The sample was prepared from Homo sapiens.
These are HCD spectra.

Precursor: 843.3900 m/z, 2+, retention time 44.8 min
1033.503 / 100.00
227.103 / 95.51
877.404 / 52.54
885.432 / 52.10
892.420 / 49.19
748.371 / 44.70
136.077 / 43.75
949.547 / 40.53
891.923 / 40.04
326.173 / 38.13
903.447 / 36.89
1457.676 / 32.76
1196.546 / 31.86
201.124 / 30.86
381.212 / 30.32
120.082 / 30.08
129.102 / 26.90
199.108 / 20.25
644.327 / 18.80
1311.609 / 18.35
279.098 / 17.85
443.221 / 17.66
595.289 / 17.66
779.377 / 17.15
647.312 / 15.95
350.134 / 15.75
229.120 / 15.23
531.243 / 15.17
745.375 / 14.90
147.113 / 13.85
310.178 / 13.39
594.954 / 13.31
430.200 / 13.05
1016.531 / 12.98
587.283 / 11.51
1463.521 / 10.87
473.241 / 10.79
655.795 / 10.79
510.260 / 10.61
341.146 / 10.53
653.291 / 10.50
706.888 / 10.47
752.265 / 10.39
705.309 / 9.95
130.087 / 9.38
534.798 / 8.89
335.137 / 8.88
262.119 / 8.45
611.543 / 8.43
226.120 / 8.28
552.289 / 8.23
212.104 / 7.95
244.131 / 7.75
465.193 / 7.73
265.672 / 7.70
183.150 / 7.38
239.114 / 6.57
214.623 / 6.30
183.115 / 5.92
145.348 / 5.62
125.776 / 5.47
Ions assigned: immonium F at 120.082 | y1-H2O at 129.102 | y1-NH3 at 130.087 | immonium Y at 136.077 | y1 at 147.113 | a2 at 201.124 | b2 at 229.120 | y2 at 310.178 | int(NYG) at 335.137 | y3 at 381.212 | y7-H2O²⁺ at 430.200 | y4 at 510.260 | y5 at 647.312 | b5 at 653.291 | y11²⁺ at 655.795 | y6 at 748.371 | y7 at 877.404 | y9 at 1033.503 | y10 at 1196.546 | y12 at 1457.676
Best match: EVFNYGVETHEAYK
Posterior probability: 99%
Not ruled out: none in contention
Modifications: none | Theoretical neutral mass: 1684.7733 Da | Precursor mass error: -4.7 ppm | Intensity explained: 43% | From protein: Ribosyldihydronicotinamide dehydrogenase [quinone] (NQO2, P16083) | Residues: 64-77 | Protein's organism: Homo sapiens | Order not shown by the fragments: E1-V2, G6-V7